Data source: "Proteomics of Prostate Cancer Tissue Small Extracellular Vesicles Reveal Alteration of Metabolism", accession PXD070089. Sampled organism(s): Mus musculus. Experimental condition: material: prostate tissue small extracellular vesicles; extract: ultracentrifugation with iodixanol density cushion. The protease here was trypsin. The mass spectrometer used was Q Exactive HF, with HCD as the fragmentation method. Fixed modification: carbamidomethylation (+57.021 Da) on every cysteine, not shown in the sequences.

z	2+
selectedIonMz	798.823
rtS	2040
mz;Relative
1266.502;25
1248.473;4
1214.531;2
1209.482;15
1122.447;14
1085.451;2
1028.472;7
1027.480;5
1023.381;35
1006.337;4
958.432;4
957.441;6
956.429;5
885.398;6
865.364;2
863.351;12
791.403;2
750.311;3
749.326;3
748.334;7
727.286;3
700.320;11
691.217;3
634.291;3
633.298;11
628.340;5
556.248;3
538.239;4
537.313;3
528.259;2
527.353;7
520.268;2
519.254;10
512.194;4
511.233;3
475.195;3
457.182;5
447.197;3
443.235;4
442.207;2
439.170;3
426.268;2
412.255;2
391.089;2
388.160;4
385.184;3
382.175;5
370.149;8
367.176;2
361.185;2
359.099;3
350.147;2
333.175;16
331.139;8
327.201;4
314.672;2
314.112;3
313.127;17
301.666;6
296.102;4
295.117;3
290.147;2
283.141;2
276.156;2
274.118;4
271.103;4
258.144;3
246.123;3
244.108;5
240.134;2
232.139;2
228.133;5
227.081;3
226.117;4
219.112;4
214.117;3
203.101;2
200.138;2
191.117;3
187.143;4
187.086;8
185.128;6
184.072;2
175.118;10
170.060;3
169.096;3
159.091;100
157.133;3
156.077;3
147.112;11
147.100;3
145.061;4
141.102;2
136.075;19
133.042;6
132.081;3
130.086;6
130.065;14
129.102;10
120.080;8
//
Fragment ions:
147.112 → y1
276.156 → y2
333.175 → y3
519.254 → y4
633.298 → y5
863.351 → y7
1023.381 → y8
512.194 → y8²⁺
1122.447 → y9
1209.482 → y10
1266.502 → y11
145.061 → b2
331.139 → b3
388.160 → b4
475.195 → b5
129.102 → y1-H2O
130.086 → y1-NH3
258.144 → y2-H2O
313.127 → b3-H2O
370.149 → b4-H2O
457.182 → b5-H2O
556.248 → b6-H2O
447.197 → a5
244.108 → int. WG
246.123 → int. SW-CO
274.118 → int. SW
391.089 → int. CDD
133.042 → Imm-C(cam)
159.091 → Imm-W
Candidate sequences: {"GSWGSVCDDNWGEK": "99%"}
Modifications: only the fixed ones
Elemental formula: C67H93N19O25S
Theoretical neutral mass: 1595.6311 Da
Matched intensity: 55%
From protein: CD5 antigen-like (Cd5l, Q9QWK4)
Location: 265-278
Taxon: Mus musculus
Measured neutral mass: 1595.631 Da
Stretches of unproven order: G1-S2